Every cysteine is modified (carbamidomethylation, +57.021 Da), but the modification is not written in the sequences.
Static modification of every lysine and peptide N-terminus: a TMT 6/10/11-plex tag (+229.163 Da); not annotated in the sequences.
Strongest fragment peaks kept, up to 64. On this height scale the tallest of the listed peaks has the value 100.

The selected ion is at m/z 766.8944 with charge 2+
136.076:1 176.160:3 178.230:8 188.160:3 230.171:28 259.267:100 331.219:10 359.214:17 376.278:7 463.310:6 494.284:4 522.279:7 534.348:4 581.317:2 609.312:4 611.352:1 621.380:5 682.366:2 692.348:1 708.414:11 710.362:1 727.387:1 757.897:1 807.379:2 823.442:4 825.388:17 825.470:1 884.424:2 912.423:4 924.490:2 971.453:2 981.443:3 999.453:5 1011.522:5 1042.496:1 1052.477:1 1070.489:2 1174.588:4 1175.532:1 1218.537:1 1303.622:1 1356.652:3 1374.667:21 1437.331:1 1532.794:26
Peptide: EYSTDSSASK (0.99)
Modified residues: only the fixed ones
Chemical formula: C59[13C]8H107N13[15N]2O25
Calculated monoisotopic mass: 1531.7772 Da
Error: -1.9 ppm
Matched intensity: 57%
Bond coverage: 9 of 9
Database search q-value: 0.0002
Source protein: Foldase protein PrsA (prsA, P24327)
Location: 169-178
Taxon: Bacillus subtilis
Order not fixed by the main ion series: none
Interpreted peaks:
m/z 230.171: tag ion
m/z 1532.794: prec+
m/z 825.388: b5+
m/z 359.214: b1+
m/z 708.414: y5+
m/z 331.219: a1+
m/z 376.278: y1+
m/z 522.279: b2+
m/z 463.310: y2+
m/z 999.453: b7+
m/z 1011.522: y8+
m/z 621.380: y4+
m/z 609.312: b3+
m/z 1174.588: y9+
m/z 494.284: a2+
m/z 912.423: b6+
m/z 534.348: y3+
m/z 823.442: y6+
m/z 981.443: b7-H2O+
m/z 581.317: a3+
m/z 971.453: a7+
m/z 924.490: y7+
m/z 682.366: a4+
m/z 1070.489: b8+
m/z 884.424: a6+
m/z 807.379: b5-H2O+
m/z 136.076: imm(Y)
m/z 757.897: prec-H2O++
m/z 692.348: b4-H2O+
m/z 1052.477: b8-H2O+
m/z 1042.496: a8+
m/z 710.362: b4+

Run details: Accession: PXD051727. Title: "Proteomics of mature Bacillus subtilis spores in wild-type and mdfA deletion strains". Sample species: Bacillus subtilis PY79. Recorded for this sample: strain: PY79; material: mature spores; extract: high pH reversed-phase peptide fraction; fraction: 1. Enzyme used for proteolysis: trypsin. Acquisition was done on Orbitrap Fusion.